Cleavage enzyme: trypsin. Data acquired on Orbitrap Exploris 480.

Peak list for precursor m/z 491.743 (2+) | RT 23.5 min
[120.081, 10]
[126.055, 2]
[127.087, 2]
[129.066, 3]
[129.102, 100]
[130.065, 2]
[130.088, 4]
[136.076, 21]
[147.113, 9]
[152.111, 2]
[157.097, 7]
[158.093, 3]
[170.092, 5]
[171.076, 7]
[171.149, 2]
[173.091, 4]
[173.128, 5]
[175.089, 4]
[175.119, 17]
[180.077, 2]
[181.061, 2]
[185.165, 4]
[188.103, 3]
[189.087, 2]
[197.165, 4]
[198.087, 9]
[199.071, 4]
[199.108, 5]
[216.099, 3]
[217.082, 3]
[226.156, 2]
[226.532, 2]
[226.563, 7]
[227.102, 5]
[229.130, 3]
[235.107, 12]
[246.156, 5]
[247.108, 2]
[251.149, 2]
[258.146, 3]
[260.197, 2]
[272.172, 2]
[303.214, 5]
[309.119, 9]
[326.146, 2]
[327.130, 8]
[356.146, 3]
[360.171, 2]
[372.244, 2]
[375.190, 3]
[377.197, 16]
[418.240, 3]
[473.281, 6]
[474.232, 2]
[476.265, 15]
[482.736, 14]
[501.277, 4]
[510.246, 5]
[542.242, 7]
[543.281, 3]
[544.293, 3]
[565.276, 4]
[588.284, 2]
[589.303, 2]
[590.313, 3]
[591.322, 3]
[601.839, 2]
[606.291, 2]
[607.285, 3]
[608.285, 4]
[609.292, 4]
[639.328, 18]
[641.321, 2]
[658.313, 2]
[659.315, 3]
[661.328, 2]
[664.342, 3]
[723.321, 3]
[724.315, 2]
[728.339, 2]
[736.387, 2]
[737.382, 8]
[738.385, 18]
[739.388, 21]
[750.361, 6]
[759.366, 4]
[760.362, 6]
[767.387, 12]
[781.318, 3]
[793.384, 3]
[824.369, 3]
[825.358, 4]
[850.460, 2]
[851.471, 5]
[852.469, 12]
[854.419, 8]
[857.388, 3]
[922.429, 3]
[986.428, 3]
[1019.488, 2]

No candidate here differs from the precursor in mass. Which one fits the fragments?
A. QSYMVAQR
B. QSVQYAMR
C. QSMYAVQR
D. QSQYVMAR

(D)

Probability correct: 99%
Identified fragments: {"175.119": "y1", "246.156": "y2", "377.197": "y3", "476.265": "y4", "639.328": "y5", "767.387": "y6", "854.419": "y7", "216.099": "b2", "606.291": "b5", "158.093": "y1-NH3", "229.130": "y2-NH3", "360.171": "y3-NH3", "750.361": "y6-NH3", "198.087": "b2-H2O", "199.071": "b2-NH3", "326.146": "b3-H2O", "327.130": "b3-NH3", "588.284": "b5-H2O", "188.103": "a2", "482.736": "precursor-H2O^2+", "136.076": "imm Y"}
Likely also present: DFKPEEYM(+15.99)DRK/3 at m/z 491.89, with y1 147.113, y2 303.214, y3 418.240, y4 565.276, y5 728.339, y6 857.388, y7 986.428